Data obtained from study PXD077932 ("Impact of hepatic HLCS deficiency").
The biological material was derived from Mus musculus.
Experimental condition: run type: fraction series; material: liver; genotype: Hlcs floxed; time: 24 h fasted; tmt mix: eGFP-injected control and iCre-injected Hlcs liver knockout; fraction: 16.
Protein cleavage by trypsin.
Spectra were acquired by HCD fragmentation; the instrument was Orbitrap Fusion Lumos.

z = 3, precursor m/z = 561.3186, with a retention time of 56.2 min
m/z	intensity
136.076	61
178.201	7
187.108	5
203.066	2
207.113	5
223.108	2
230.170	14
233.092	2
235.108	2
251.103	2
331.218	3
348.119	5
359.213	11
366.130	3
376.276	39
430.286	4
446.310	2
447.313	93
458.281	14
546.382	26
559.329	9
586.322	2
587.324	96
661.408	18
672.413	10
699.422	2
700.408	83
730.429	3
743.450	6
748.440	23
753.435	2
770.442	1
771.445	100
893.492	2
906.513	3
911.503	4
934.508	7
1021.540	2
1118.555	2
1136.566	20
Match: [+229.1629]-EVEIAYSDVAK[+229.1629] - 99%
Modified residues: a TMT 6/10/11-plex tag on the N-terminus and a TMT 6/10/11-plex tag on K11; Calculated mass: 1680.9340 Da; Mass error: -0.0 ppm; Cleavages seen: 10 of 10; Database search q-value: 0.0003; Source protein: Chloride intracellular channel protein 4 (Clic4, Q9QYB1); Residues: 239-249; Protein's organism: Mus musculus; Observed mass: 1680.934 Da; Order not shown by the fragments: none
Identified fragments:
y(1) 376.28
y(2) 447.31
y(3) 546.38
y(4) 661.41
y(5) 748.44
y(6) 911.50
b(1) 359.21
b(2) 458.28
b(3) 587.32
b(4) 700.41
b(5) 771.45
b(6) 934.51
b(7) 1021.54
b(8) 1136.57
y(5)-18 730.43
y(6)-18 893.49
b(5)-18 753.44
b(8)-18 1118.56
a(1) 331.22
a(2) 430.29
a(3) 559.33
a(4) 672.41
a(5) 743.45
a(6) 906.51
internal SD 203.07
internal AY-28 207.11
internal YS-28 223.11
internal YS-18 233.09
internal AY 235.11
internal YS 251.10
internal YSD-18 348.12
internal YSD 366.13
immonium Y 136.08
whole tag 230.17